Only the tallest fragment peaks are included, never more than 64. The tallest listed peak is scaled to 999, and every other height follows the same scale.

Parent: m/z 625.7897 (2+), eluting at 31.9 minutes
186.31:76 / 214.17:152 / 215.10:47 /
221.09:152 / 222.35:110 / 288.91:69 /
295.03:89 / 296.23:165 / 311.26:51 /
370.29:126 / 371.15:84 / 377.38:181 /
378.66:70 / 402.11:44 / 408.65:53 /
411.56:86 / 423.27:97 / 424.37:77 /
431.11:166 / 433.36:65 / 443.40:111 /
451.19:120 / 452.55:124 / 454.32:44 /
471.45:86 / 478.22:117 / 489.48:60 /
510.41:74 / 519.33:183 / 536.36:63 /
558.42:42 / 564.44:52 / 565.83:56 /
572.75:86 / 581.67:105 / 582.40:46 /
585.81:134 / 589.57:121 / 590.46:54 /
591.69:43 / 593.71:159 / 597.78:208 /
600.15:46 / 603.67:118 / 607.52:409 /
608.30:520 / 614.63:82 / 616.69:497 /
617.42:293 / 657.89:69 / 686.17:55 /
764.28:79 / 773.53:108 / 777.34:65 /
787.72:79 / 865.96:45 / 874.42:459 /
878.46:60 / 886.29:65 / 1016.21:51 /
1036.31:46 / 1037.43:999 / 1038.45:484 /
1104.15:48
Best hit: NVYTSSM[+15.9949]SFAK
Probability: 0.99
Molecular formula: C54H83N13O19S | Monoisotopic mass: 1249.5649 Da | Mass error: -0.0 ppm | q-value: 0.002 | Order taken from the database: N1-V2, S5-S8, F9-K11
Annotation: y7 773.53, y8 874.42, y9 1037.43, y9++ 519.33, b2 214.17, b3 377.38, b4 478.22, b8 886.29, y5-NH3 582.40, a2 186.31, prec-H2O++ 616.69, y9 iso1 1038.45

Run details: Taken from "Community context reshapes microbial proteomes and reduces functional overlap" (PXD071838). Seven gut bacterial species were grown in YCFA medium with wheat straw fiber or fructose as single cultures, pairwise cultures and four-member consortia to test how community partners reshape each species' proteome. Cell pellets and culture supernatants were profiled by GeLC-MS/MS or fractionated shotgun proteomics. Enzymatic digestion was performed using trypsin. The data were collected using CID fragmentation. MS2 resolution: low (0.5 m/z tolerance).